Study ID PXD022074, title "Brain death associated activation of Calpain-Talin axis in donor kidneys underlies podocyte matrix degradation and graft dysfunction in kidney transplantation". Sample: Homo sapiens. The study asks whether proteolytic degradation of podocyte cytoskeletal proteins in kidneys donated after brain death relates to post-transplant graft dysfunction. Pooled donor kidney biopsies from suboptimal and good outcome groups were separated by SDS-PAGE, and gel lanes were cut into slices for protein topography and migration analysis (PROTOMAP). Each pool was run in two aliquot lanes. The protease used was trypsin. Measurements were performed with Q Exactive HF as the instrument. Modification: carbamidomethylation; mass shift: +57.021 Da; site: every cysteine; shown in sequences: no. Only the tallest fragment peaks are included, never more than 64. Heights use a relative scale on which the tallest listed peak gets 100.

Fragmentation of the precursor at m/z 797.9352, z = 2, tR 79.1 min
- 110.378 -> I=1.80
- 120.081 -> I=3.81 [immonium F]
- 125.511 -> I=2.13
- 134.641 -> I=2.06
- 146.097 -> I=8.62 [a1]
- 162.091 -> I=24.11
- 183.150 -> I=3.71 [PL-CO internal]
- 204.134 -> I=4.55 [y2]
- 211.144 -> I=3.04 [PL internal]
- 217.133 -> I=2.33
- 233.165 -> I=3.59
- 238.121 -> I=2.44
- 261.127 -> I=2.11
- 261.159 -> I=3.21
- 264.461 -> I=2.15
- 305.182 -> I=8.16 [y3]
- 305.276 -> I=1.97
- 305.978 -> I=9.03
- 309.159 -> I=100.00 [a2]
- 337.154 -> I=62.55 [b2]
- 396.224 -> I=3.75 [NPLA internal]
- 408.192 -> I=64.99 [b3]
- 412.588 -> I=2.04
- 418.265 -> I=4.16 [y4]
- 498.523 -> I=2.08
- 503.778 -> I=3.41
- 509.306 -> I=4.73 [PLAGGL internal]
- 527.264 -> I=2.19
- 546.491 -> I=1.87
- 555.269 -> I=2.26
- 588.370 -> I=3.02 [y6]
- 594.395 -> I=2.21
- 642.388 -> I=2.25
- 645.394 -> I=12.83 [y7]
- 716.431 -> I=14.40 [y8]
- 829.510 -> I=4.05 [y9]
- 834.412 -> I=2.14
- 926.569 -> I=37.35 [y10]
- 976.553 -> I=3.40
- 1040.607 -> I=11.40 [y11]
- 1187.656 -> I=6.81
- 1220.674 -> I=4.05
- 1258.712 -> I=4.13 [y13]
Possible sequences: {"(+26.02)-FYAFNPLAGGLLTGK": "probable"}
Mods: an acetaldehyde adduct on the N-terminus
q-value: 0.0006
Species: Homo sapiens
Precursor neutral mass: 1593.856 Da
Order taken from the database: F1-Y2, G10-L11, G14-K15